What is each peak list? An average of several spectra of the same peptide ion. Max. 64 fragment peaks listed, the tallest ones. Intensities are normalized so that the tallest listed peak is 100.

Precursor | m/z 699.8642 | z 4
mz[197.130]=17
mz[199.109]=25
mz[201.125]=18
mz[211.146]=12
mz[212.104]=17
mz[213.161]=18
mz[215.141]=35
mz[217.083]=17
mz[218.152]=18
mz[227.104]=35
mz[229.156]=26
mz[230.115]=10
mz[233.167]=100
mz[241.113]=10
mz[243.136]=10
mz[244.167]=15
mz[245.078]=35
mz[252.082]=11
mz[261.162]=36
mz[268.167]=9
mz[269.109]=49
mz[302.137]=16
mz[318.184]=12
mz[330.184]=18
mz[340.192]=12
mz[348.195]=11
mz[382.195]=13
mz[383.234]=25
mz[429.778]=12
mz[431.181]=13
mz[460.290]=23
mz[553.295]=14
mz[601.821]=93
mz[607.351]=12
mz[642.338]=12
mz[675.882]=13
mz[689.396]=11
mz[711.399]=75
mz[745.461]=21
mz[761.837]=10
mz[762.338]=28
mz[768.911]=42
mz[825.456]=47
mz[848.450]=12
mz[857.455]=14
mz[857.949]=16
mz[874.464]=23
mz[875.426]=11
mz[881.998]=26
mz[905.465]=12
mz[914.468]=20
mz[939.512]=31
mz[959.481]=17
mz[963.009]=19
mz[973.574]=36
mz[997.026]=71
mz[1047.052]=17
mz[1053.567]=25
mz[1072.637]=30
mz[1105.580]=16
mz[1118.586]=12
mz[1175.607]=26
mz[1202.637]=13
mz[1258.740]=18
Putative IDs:
1. FLSVDEIDDIIDAHSQPIMVLNRR, 99%
Calculated monoisotopic mass: 2795.4276 Da
Backbone bonds with an ion: 12 of 23
From protein: HTH-type transcriptional regulator AscG (ascG, P24242)
Position in protein: 127-150
Residues the ladder does not order: F1-L2, D5-E6, S15-R24
Annotation: a2 233.167 | b2 261.162 | internal SVD 302.137 | b3-H2O 330.184 | b3 348.195 | internal SVDE 431.181 | y10++ 607.351 | y11++ 675.882 | y12++ 711.399 | y13++ 768.911 | y14++ 825.456 | y15++ 881.998 | y16++ 939.512 | y17++ 997.026 | y18++ 1053.567 | y20++ 1175.607

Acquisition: organism=Escherichia coli. The data were collected using HCD fragmentation.